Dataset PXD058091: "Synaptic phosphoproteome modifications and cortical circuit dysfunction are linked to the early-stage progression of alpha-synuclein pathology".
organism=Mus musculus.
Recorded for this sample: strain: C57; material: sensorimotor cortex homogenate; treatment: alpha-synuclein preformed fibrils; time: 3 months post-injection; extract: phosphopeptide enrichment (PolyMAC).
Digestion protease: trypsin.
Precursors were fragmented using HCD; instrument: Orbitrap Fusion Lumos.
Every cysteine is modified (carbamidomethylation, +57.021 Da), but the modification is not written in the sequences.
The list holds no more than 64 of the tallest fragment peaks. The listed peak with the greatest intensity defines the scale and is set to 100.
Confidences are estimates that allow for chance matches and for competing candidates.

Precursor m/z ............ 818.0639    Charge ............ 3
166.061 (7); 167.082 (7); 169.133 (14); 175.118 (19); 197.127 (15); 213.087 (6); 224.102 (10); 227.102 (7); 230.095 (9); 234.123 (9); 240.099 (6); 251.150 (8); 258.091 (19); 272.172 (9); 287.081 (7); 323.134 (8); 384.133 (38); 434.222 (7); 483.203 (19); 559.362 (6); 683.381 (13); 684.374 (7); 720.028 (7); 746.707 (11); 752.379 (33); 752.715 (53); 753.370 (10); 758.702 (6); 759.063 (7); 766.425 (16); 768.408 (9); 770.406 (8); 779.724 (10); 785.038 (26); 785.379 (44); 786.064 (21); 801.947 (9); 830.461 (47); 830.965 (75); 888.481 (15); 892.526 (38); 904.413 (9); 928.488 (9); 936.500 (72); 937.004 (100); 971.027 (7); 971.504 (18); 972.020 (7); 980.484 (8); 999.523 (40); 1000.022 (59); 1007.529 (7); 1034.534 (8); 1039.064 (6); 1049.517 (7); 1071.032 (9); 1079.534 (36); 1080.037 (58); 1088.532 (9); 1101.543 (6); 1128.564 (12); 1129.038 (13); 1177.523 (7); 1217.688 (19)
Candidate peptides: {"VPCGS(+79.97)PDGAASRPLDGYISALLR": "99%"}
Calculated monoisotopic mass: 2451.1618 Da
Cleavages seen: 10 of 22
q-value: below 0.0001
Taxon: Mus musculus
Observed mass: 2451.170 Da
Order not shown by the fragments: C3-S5, P6-D7, A10-R12, P13-D15, G16-I18, S19-L22
Ion assignments:
- 175.12: y1 +R
- 559.36: y5
- 892.53: y8 +GYI
- 1217.69: y11 +PLD
- 766.43: y14++ +ASR
- 801.95: y15++ +A
- 830.46: y16++ +G
- 936.50: y18++ +PD
- 785.04: y22+++
- 197.13: b2 +VP
- 971.03: y19-H3PO4++
- 999.52: y20-H3PO4++
- 1079.53: y21-H3PO4++
- 483.20: b5-H3PO4
- 169.13: a2
- 785.38: y22+++ M+1
- 830.97: y16++ M+1
- 937.00: y18++ M+1
- 1000.02: y20-H3PO4++ M+1
- 1080.04: y21-H3PO4++ M+1